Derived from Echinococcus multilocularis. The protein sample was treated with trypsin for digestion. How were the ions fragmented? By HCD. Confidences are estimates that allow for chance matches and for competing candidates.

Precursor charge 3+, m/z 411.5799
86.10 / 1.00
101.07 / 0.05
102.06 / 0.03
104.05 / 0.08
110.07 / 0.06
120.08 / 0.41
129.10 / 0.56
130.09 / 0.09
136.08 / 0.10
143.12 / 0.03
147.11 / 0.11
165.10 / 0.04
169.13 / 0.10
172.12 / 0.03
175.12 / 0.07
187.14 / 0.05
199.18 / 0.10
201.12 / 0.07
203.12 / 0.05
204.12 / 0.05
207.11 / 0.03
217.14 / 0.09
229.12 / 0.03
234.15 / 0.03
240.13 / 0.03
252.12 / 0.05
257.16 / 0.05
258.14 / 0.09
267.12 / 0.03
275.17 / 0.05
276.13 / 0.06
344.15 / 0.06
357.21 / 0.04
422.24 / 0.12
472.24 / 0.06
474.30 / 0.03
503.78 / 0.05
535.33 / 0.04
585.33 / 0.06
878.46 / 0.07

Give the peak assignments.
86.10 [immonium L/I]; 101.07 [immonium Q]; 120.08 [immonium F]; 129.10 [y1-H2O]; 130.09 [y1-NH3]; 147.11 [y1]; 169.13 [b3-H2O++]; 199.18 [a2]; 201.12 [int. DL-CO]; 229.12 [int. DL]; 257.16 [y2-H2O]; 258.14 [y2-NH3]; 275.17 [y2]; 276.13 [int. FQ]; 344.15 [int. DLD]; 357.21 [int. IKD]; 422.24 [y3]; 472.24 [int. KDLD]; 503.78 [y8++]; 535.33 [y4]; 878.46 [y7]

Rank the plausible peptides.
IIKDLDIFQK - 0.99

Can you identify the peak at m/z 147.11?
m/z 147.11 is identified as y1, representing the last residue (K), charge 1+.

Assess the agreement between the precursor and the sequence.
Calculated m/z: 411.5798; error: +0.2 ppm.

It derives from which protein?
Expressed conserved protein (EmuJ_001097100, A0A068YIV8), residues 128 to 137.

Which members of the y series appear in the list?
y1, y2, y3, y4, y7 and y8.